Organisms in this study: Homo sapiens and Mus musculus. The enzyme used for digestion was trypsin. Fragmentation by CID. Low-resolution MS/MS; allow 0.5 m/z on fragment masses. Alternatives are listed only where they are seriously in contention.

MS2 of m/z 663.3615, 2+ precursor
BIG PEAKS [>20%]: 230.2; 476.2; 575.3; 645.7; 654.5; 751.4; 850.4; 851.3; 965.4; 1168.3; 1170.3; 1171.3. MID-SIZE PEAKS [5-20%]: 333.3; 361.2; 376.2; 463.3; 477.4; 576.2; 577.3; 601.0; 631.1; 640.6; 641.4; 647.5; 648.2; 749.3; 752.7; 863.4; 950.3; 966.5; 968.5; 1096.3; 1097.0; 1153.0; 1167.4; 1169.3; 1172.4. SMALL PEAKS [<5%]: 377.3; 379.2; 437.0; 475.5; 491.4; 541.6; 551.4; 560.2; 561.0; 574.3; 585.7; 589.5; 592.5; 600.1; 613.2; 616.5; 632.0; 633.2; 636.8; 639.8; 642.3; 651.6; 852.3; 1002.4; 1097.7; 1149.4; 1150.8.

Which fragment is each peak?
376.2 y1 +K(tmt)
463.3 y2 +S
577.3 y3 +N
751.4 y5 +SS
850.4 y6 +V
965.4 y7 +D
361.2 b1 +(tmt)-M
476.2 b2 +D
575.3 b3 +V
749.3 b5 +SS
863.4 b6 +N
950.3 b7 +S
654.5 parent-H2O^2
377.3 y1 13C
477.4 b2 13C
576.2 b3 13C
851.3 y6 13C
966.5 y7 13C

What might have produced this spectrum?
(tmt)-MDVSSNSK(tmt) (almost certain)

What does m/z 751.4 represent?
Peak at m/z 751.4, assigned y5: the last 5 residues (SSNSK), charge 1+.